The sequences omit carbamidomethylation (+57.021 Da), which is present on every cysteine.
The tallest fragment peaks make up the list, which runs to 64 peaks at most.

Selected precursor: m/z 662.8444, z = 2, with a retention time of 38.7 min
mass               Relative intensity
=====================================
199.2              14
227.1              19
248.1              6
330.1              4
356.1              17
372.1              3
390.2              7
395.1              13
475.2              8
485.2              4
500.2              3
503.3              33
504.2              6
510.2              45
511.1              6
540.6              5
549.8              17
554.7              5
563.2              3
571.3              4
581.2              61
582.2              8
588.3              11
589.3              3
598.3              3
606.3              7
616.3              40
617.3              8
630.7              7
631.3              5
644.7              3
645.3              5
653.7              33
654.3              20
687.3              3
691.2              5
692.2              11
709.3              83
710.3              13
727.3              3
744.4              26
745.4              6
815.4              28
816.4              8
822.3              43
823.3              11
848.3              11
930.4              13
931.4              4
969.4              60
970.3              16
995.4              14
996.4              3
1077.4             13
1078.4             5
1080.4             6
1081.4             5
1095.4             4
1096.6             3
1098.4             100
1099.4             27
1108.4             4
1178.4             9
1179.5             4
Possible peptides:
1. IIEFLQADM(ox)TK [very strong]
Elemental formula: C59H97N13O19S | Calculated mass: 1323.6744 Da | Intensity explained: 87% | Cleavages seen: 10 of 10 | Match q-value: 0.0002 | Precursor neutral mass: 1323.674 Da | Residues the ladder does not order: none
Matched peaks: 248.1 = y(2) +TK, 395.1 = y(3) +M(ox), 510.2 = y(4) +D, 581.2 = y(5) +A, 709.3 = y(6) +Q, 822.3 = y(7) +L, 969.4 = y(8) +F, 1098.4 = y(9) +E, 549.8 = y(9)(2+), 606.3 = y(10)(2+) +I, 227.1 = b(2) +II, 356.1 = b(3) +E, 503.3 = b(4) +F, 616.3 = b(5) +L, 744.4 = b(6) +Q, 815.4 = b(7) +A, 930.4 = b(8) +D, 1077.4 = b(9) +M(ox), 1178.4 = b(10) +T, 563.2 = y(5)-H2O, 691.2 = y(6)-H2O, 692.2 = y(6)-NH3, 1080.4 = y(9)-H2O, 598.3 = b(5)-H2O, 727.3 = b(6)-NH3, 199.2 = a(2), 475.2 = a(4), 588.3 = a(5), 653.7 = prec-H2O(2+), 504.2 = b(4) 13C, 511.1 = y(4) 13C, 582.2 = y(5) 13C, 617.3 = b(5) 13C, 710.3 = y(6) 13C, 745.4 = b(6) 13C, 816.4 = b(7) 13C, 823.3 = y(7) 13C, 931.4 = b(8) 13C, 970.3 = y(8) 13C, 1078.4 = b(9) 13C, 1099.4 = y(9) 13C, 1179.5 = b(10) 13C

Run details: Conditions of this sample: run type: standard; material: synthetic tryptic peptide pool. Instrument: Orbitrap Fusion ETD (fragmentation by CID). Low-resolution MS/MS; allow 0.5 m/z on fragment masses. Sample: chemically synthesised peptides.